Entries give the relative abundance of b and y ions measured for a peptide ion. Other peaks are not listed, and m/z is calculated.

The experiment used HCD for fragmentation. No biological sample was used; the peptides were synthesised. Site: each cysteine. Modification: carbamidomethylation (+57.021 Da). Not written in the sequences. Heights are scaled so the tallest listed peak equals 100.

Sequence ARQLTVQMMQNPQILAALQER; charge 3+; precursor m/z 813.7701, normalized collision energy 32
175.119 100 y1
235.148 5 b4^2+
285.672 1 b5^2+
304.162 13 y2
344.193 15 y6^2+
356.204 58 b3
399.235 2 b7^2+
432.220 17 y3
457.277 1 y8^2+
530.276 13 b9^2+
545.304 26 y4
569.833 16 y10^2+
570.336 32 b5
594.305 18 b10^2+
616.341 29 y5
626.854 2 y11^2+
669.404 20 b6
687.378 79 y6
797.463 36 b7
800.462 63 y7
821.924 13 y14^2+
913.547 40 y8
928.503 26 b8
1041.605 13 y9
1042.553 66 y18^2+
1059.544 27 b9
1133.096 3 b20^2+
1138.658 42 y10
1187.602 13 b10
1252.701 9 y11
1301.645 25 b11
1398.698 2 b12

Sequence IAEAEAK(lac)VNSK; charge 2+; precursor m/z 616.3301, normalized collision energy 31
147.113 10 y1
185.128 100 b2
234.145 13 y2
314.171 43 b3
348.188 30 y3
359.708 2 y6^2+
385.208 11 b4
447.256 39 y4
499.761 1 b9^2+
543.277 3 b10^2+
647.372 32 y5
718.409 50 y6
847.452 48 y7
918.489 46 y8
1047.532 61 y9
1085.547 1 b10
1118.569 34 y10

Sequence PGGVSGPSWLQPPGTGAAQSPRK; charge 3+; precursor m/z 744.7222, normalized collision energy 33
147.113 21 y1
155.081 9 b2
212.103 13 b3
311.171 15 b4
398.203 14 b5
400.267 33 y3
615.357 77 y5
639.310 8 b8
757.432 100 y7
1069.575 10 y11
1260.637 11 b13

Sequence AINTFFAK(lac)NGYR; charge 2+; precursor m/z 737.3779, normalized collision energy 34
175.119 83 y1
185.128 59 b2
299.171 27 b3
338.182 21 y2
509.247 29 y4
709.363 28 y5
780.400 58 y6
927.468 100 y7
1074.537 59 y8

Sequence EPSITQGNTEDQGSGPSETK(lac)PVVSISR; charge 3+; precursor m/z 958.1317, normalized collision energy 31
175.119 60 y1
227.103 4 b2
262.151 15 y2
314.135 11 b3
330.706 1 y6^2+
375.235 7 y3
379.232 11 y7^2+
427.219 10 b4
462.267 42 y4
479.290 5 y8^2+
528.266 6 b5
561.336 24 y5
660.404 4 y6
686.378 4 y12^2+
713.346 1 b7
757.457 100 y7
827.389 13 b8
957.573 15 y8
1057.480 4 b10
1058.469 6 b20^2+
1058.620 27 y9
1080.524 2 y20^2+
1172.507 1 b11
1187.663 9 y10
1274.695 5 y11
1371.748 2 y12
1428.769 6 y13
1501.640 1 b15
1572.823 6 y15